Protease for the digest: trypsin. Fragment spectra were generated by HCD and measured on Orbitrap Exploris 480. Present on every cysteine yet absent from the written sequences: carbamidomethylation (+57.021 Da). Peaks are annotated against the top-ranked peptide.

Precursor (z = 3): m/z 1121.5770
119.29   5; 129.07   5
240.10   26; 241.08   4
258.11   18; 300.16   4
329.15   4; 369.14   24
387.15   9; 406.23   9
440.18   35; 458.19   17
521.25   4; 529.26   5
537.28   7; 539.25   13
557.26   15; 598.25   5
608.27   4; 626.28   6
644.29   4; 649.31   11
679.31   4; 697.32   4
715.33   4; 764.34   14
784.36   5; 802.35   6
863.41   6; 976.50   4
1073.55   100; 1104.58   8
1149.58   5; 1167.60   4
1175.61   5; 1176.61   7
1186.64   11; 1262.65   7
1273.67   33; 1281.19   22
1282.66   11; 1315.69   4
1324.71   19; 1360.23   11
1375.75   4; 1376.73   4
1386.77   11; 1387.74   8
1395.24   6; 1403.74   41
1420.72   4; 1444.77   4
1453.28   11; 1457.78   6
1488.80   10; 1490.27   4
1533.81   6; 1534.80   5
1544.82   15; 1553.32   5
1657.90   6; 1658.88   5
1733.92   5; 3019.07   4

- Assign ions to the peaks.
  406.23 -> y4 | 521.25 -> y5 | 649.31 -> y6 | 764.34 -> y7 | 863.41 -> y8 | 976.50 -> y9 | 1073.55 -> y10 | 537.28 -> y10^2 | 1186.64 -> y11 | 1273.67 -> y12 | 1386.77 -> y13 | 1457.78 -> y14 | 1544.82 -> y15 | 1657.90 -> y16 | 1281.19 -> y25^2 | 1324.71 -> y26^2 | 1360.23 -> y27^2 | 1403.74 -> y28^2 | 1453.28 -> y29^2 | 1488.80 -> y30^2 | 1553.32 -> y31^2 | 258.11 -> b2 | 387.15 -> b3 | 458.19 -> b4 | 557.26 -> b5 | 644.29 -> b6 | 715.33 -> b7 | 802.35 -> b8 | 1167.60 -> y23-17^2 | 1315.69 -> y26-18^2 | 1395.24 -> y28-17^2 | 1444.77 -> y29-17^2 | 240.10 -> b2-18 | 241.08 -> b2-17 | 369.14 -> b3-18 | 440.18 -> b4-18 | 539.25 -> b5-18 | 626.28 -> b6-18 | 697.32 -> b7-18 | 784.36 -> b8-18 | 529.26 -> a5 | 300.16 -> internal-EAV | 329.15 -> internal-QEA

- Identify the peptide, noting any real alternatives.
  {"EQEAVSASPIQQGGHSVISAISLPLVDQDGTTK": "secure"}